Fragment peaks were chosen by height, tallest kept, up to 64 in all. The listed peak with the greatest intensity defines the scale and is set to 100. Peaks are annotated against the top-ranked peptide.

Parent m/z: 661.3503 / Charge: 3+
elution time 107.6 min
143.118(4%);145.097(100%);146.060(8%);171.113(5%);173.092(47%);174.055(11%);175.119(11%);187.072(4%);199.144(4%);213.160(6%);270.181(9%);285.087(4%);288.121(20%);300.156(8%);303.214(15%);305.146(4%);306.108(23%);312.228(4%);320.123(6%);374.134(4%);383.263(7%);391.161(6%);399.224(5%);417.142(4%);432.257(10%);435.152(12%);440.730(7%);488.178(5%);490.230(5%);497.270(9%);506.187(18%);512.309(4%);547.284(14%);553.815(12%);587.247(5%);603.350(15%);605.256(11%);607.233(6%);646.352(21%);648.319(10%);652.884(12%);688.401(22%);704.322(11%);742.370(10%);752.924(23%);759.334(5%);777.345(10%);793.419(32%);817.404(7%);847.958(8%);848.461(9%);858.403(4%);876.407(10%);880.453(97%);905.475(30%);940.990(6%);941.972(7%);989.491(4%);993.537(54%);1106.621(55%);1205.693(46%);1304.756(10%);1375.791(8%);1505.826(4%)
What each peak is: 143.118: AV-28 internal; 145.097: a2; 171.113: AV internal; 173.092: b2; 175.119: y1; 187.072: AD internal; 199.144: VV internal; 213.160: VL internal; 270.181: AVV internal; 288.121: b3; 300.156: EAV internal; 303.214: y2; 306.108: DW(kyn) internal; 312.228: VVL internal; 320.123: W(kyn)E internal; 383.263: AVVL internal; 391.161: W(kyn)EA internal; 399.224: EAVV internal; 417.142: DW(kyn)E-18 internal; 432.257: y3; 435.152: DW(kyn)E internal; 440.730: y7^2; 490.230: W(kyn)EAV internal; 497.270: y8^2; 506.187: ADW(kyn)E internal; 547.284: y4; 553.815: y9^2; 603.350: y10^2; 607.233: b5; 646.352: y5; 652.884: y11^2; 688.401: y12^2; 752.924: y13^2; 759.334: b7-18; 777.345: b7; 793.419: y6; 847.958: y14^2; 848.461: y14^2 13C; 858.403: b8-18; 876.407: b8; 880.453: y7; 905.475: y15^2; 940.990: y16^2; 989.491: b9; 993.537: y8; 1106.621: y9; 1205.693: y10; 1304.756: y11; 1375.791: y12
Peptide: TADW(kyn)EAVVLISFVDEKR
Confidence in the match: 90%
Bonds covered: 16 of 16 | From protein: 5'-3' exoribonuclease 1 (XRN1, P22147) | Location: 635-651 | Measured neutral mass: 1981.029 Da

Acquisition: Sample origin: Saccharomyces cerevisiae. Proteolytic enzyme: trypsin. Recorded with HCD fragmentation (instrument: Q Exactive).